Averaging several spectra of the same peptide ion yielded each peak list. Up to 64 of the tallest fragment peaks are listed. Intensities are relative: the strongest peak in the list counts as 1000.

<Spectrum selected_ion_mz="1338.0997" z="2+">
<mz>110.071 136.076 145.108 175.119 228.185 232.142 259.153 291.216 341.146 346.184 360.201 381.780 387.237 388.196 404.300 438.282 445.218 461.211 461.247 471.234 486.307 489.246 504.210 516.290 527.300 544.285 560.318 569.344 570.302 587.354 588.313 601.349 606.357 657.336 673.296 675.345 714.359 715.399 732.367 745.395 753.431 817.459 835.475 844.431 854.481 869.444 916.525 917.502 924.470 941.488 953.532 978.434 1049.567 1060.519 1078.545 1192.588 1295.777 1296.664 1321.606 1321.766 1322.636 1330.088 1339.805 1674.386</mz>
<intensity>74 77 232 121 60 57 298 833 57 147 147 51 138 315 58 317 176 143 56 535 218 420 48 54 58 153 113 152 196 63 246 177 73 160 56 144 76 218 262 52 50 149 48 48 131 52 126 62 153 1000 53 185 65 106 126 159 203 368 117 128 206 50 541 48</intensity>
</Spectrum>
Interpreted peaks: 291.216 -> y_1+ +K(itraq4); 438.282 -> y_2+ +F; 601.349 -> y_3+ +Y; 844.431 -> y_5+ +EN; 941.488 -> y_6+ +P; 1078.545 -> y_7+ +H; 1192.588 -> y_8+ +N; 259.153 -> b_1+ +(itraq4)-N; 388.196 -> b_2+ +E; 489.246 -> b_3+ +T; 588.313 -> b_4+ +V; 675.345 -> b_5+ +S; 732.367 -> b_6+ +G; 978.434 -> b_8+ +MD; 471.234 -> b_3-H2O+; 570.302 -> b_4-H2O+; 657.336 -> b_5-H2O+; 714.359 -> b_6-H2O+; 360.201 -> a_2+; 461.247 -> a_3+; 560.318 -> a_4+; 341.146 -> internal PEN; 504.210 -> internal PENY; 110.071 -> imm H; 136.076 -> imm Y; 145.108 -> whole tag
Possible sequences: {"(itraq4)-NETVSGMDENFDNHPENYFK(itraq4)": 0.99}
Modifications: an iTRAQ 4-plex tag on the N-terminus and an iTRAQ 4-plex tag on K20 | Formula: C110[13C]6H167N29[15N]2O40S | Explained intensity: 57% | Bond coverage: 14 of 19 | Protein match: Merozoite surface protein 9 (MSP9, Q8I5D2)

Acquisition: Sample origin: Plasmodium falciparum. Fragmentation = HCD.